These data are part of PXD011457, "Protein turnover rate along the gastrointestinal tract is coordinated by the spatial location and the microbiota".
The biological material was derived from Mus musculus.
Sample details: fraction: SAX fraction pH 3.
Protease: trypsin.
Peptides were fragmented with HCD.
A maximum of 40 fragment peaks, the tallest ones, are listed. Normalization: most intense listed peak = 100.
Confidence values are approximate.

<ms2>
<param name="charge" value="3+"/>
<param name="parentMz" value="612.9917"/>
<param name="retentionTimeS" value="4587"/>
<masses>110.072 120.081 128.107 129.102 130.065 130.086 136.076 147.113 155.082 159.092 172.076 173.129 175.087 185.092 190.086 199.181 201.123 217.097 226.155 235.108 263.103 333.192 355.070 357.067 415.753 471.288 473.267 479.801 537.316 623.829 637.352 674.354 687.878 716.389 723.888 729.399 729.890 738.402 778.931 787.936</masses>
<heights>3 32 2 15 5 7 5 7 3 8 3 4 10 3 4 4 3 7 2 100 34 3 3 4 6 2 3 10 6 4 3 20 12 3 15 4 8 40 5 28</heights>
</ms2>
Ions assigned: y1 (147.113) | y2 (333.192) | y7²⁺ (479.801) | y8²⁺ (537.316) | y10²⁺ (637.352) | y11²⁺ (687.878) | y12²⁺ (738.402) | y13²⁺ (787.936) | b2 (263.103) | y1-H2O (129.102) | y1-NH3 (130.086) | y7-NH3²⁺ (471.288) | y12-H2O²⁺ (729.399) | y12-NH3²⁺ (729.890) | y13-H2O²⁺ (778.931) | a2 (235.108) | internal VT-CO (173.129) | internal VT (201.123) | immonium F (120.081) | immonium W (159.092)
Plausible peptides:
- DFVTTAEDRSLRIWK [very strong, 99%]
PTMs: none; Elemental formula: C82H129N23O25; Precursor error: +0.1 ppm; Explained intensity: 76%; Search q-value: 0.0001; From protein: Phospholipase A-2-activating protein (Plaa, P27612); Residues: 245-259; Protein's organism: Mus musculus; Measured neutral mass: 1835.953 Da